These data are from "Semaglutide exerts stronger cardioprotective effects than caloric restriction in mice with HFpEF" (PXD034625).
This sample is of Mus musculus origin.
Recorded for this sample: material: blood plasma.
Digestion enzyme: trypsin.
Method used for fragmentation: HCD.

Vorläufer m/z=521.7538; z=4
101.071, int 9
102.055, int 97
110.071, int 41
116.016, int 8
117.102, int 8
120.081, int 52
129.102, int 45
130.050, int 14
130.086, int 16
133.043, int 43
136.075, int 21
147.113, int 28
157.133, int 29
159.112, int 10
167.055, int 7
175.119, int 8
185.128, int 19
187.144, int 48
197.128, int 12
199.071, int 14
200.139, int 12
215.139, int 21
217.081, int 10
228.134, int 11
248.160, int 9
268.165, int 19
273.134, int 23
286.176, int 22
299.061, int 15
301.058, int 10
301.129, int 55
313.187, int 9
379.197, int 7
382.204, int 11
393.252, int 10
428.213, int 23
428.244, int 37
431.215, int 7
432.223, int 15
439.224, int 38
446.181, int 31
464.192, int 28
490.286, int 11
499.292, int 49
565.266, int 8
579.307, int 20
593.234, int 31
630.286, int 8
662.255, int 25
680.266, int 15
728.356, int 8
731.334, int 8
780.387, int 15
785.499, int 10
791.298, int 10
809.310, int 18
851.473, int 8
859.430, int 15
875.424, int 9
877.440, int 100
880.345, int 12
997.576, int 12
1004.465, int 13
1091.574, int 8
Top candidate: HYYESEALTIPSKDW(ox)TK - moderate, 75%
Precursor neutral mass: 2082.986 Da
Annotated peaks:
mz,ion
147.113,y1
248.160,y2
565.266,y4
780.387,y6
877.440,y7
439.224,y7++
1091.574,y9
301.129,b2
464.192,b3
593.234,b4
680.266,b5
809.310,b6
880.345,b7
129.102,y1-H2O
130.086,y1-NH3
432.223,y3-H2O
859.430,y7-H2O
446.181,b3-H2O
662.255,b5-H2O
791.298,b6-H2O
273.134,a2
157.133,internal AL-CO
185.128,internal AL
187.144,internal LT-CO
197.128,internal LT-H2O
199.071,internal ES-H2O
215.139,internal LT
217.081,internal ES
268.165,internal ALT-H2O
286.176,internal ALT
313.187,internal PSK
428.213,internal PSKD
630.286,internal PSKDW(ox)
731.334,internal PSKDW(ox)T
102.055,imm(E)
110.071,imm(H)
136.075,imm(Y)